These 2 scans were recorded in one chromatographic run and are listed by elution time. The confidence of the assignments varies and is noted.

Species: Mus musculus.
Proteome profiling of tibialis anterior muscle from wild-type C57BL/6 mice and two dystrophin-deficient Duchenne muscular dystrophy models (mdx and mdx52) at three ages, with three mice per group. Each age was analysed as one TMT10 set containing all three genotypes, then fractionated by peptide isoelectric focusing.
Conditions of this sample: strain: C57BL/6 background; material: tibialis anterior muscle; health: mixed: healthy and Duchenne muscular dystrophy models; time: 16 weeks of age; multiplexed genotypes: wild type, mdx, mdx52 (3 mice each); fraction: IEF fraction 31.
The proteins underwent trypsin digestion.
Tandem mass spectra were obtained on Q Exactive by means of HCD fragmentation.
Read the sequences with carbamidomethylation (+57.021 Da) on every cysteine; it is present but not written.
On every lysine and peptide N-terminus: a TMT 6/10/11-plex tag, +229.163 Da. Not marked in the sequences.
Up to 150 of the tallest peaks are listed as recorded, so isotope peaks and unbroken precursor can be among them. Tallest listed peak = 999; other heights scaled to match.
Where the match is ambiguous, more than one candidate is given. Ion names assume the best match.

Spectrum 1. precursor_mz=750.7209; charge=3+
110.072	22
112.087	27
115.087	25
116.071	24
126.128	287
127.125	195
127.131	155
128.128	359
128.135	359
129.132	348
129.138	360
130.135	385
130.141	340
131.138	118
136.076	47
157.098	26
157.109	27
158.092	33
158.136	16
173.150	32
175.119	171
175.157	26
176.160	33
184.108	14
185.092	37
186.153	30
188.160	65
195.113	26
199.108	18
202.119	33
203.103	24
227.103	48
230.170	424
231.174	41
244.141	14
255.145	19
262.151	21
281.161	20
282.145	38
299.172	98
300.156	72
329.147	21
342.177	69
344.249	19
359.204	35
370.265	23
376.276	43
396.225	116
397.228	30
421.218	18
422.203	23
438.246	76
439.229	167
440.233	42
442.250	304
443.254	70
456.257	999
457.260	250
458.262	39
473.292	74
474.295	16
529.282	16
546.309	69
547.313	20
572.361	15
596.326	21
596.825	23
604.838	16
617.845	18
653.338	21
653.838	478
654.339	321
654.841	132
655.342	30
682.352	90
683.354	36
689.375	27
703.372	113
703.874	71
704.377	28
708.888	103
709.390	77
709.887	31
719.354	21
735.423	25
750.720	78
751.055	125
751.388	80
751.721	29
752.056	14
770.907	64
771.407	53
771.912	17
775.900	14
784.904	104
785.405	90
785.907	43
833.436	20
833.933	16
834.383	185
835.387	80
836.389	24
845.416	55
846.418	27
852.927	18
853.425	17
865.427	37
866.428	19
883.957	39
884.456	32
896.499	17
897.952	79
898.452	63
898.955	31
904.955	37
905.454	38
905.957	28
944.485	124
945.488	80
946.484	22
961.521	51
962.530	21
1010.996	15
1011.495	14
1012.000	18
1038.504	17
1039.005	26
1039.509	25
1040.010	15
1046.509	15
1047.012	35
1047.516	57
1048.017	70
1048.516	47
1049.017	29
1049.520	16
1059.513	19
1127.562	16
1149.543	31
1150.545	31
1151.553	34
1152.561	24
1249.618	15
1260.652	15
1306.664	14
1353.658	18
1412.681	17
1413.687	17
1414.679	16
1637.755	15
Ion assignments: 175.119 y1 +R, 262.151 y2 +S, 359.204 y3 +P, 456.257 y4 +P, 682.352 y6 +PE, 845.416 y7 +Y, 944.485 y8 +V, 1059.513 y9 +D, 708.888 y10^2+ +K, 904.955 y13^2+ +SW[Trp->Kynurenin]D, 442.250 b2 +PD, 529.282 b3 +S, 719.354 b4 +W[Trp->Kynurenin], 834.383 b5 +D, 596.326 b6^2+ +K, 1306.664 b7 +D, 653.838 b7^2+, 703.372 b8^2+ +V, 784.904 b9^2+ +Y, 833.436 b10^2+ +P, 897.952 b11^2+ +E, 157.109 y1-18, 158.092 y1-17, 244.141 y2-18, 342.177 y3-17, 438.246 y4-18, 439.229 y4-17, 852.927 y12-17^2+, 775.900 b9-18^2+, 750.720 prec^3+, 157.098 int. PS-28, 185.092 int. PS, 195.113 int. PP, 199.108 int. PE-28, 227.103 int. PE, 282.145 int. PPS, 473.292 int. DK, 572.361 int. KDV, 735.423 int. KDVY, 112.087 R-17 immonium, 136.076 Y immonium, 230.170 tag ion, 126.128 reporter ion, 127.125 reporter ion, 127.131 reporter ion, 128.128 reporter ion, 128.135 reporter ion, 129.132 reporter ion, 129.138 reporter ion, 130.135 reporter ion, 130.141 reporter ion, 131.138 reporter ion, 231.174 tag ion iso1, 440.233 y4-17 iso1, 443.254 b2 iso1, 457.260 y4 iso1, 458.262 y4 iso2, 474.295 int. DK iso1, 596.825 b6^2+ iso1, 654.339 b7^2+ iso1, 654.841 b7^2+ iso2, 655.342 b7^2+ iso3, 683.354 y6 iso1, 703.874 b8^2+ iso1, 704.377 b8^2+ iso2, 709.390 y10^2+ iso1, 709.887 y10^2+ iso2, 751.055 prec^3+ iso1, 751.388 prec^3+ iso2, 751.721 prec^3+ iso3, 785.405 b9^2+ iso1, 785.907 b9^2+ iso2, 833.933 b10^2+ iso1, 835.387 b5 iso1, 836.389 b5 iso2, 846.418 y7 iso1, 853.425 y12-17^2+ iso1, 898.452 b11^2+ iso1, 898.955 b11^2+ iso2, 905.454 y13^2+ iso1, 905.957 y13^2+ iso2, 945.488 y8 iso1, 946.484 y8 iso2
Proposed peptides:
* PDSW[Trp->Kynurenin]DKDVYPEPPSR - good
Mods: oxidation to kynurenine on W4
Precursor error: +1.7 ppm
Intensity explained: 82%
Bond coverage: 13 of 14
Observed mass: 2249.141 Da

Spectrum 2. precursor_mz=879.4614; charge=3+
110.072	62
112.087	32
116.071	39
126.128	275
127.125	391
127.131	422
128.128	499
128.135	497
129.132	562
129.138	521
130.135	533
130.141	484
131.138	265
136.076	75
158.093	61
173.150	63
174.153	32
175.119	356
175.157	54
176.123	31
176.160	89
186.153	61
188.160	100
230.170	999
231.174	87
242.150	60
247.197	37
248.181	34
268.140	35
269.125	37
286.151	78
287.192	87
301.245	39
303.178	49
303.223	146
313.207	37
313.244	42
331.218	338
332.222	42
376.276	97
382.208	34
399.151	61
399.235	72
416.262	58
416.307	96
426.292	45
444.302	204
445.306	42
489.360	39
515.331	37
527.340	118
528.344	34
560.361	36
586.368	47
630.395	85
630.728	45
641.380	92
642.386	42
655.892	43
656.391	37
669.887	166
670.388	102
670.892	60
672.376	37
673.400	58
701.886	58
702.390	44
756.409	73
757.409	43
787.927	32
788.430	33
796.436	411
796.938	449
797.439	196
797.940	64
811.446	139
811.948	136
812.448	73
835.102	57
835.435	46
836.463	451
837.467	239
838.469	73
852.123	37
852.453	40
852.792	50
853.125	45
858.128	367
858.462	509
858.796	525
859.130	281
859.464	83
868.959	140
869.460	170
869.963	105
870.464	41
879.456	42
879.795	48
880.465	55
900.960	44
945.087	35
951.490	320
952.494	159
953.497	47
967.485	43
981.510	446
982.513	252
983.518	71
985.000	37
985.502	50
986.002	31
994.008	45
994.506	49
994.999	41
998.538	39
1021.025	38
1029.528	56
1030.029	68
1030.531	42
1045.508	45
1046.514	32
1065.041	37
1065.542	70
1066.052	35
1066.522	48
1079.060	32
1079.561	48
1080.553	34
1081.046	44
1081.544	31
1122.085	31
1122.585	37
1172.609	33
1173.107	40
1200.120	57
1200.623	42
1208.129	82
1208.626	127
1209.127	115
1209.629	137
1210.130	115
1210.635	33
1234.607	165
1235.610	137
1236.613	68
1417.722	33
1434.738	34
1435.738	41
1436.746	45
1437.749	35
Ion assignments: 175.119 y1 +R, 303.178 y2 +Q, 416.262 y3 +L, 515.331 y4 +V, 586.368 y5 +A, 673.400 y6 +S, 836.463 y7 +Y, 951.490 y8 +D, 1066.522 y9 +D, 1234.607 y11 +PA, 796.436 y12^2+ +K, 331.218 b1 +T, 444.302 b2 +L, 1045.508 b7, 701.886 b8^2+ +K, 900.960 b12^2+, 158.093 y1-17, 286.151 y2-17, 399.235 y3-17, 787.927 y12-17^2+, 426.292 b2-18, 527.340 b3-64, 981.510 b7-64, 303.223 a1, 416.307 a2, 858.128 prec-64^3+, 879.456 prec^3+, 399.151 int. PADD, 641.380 int. DKPA, 112.087 R-17 immonium, 136.076 Y immonium, 230.170 tag ion, 126.128 reporter ion, 127.125 reporter ion, 127.131 reporter ion, 128.128 reporter ion, 128.135 reporter ion, 129.132 reporter ion, 129.138 reporter ion, 130.135 reporter ion, 130.141 reporter ion, 131.138 reporter ion, 176.123 y1 iso1, 231.174 tag ion iso1, 332.222 b1 iso1, 445.306 b2 iso1, 528.344 b3-64 iso1, 642.386 int. DKPA iso1, 702.390 b8^2+ iso1, 788.430 y12-17^2+ iso1, 796.938 y12^2+ iso1, 797.439 y12^2+ iso2, 797.940 y12^2+ iso3, 837.467 y7 iso1, 838.469 y7 iso2, 858.462 prec-64^3+ iso1, 858.796 prec-64^3+ iso2, 859.130 prec-64^3+ iso3, 879.795 prec^3+ iso1, 952.494 y8 iso1, 953.497 y8 iso2, 982.513 b7-64 iso1, 983.518 b7-64 iso2, 1046.514 b7 iso1, 1235.610 y11 iso1, 1236.613 y11 iso2
Proposed peptides:
* TLM[Oxidation]LN[Ammonia-loss]EDKPADDYSAVLQR - fair
Observed mass: 2635.362 Da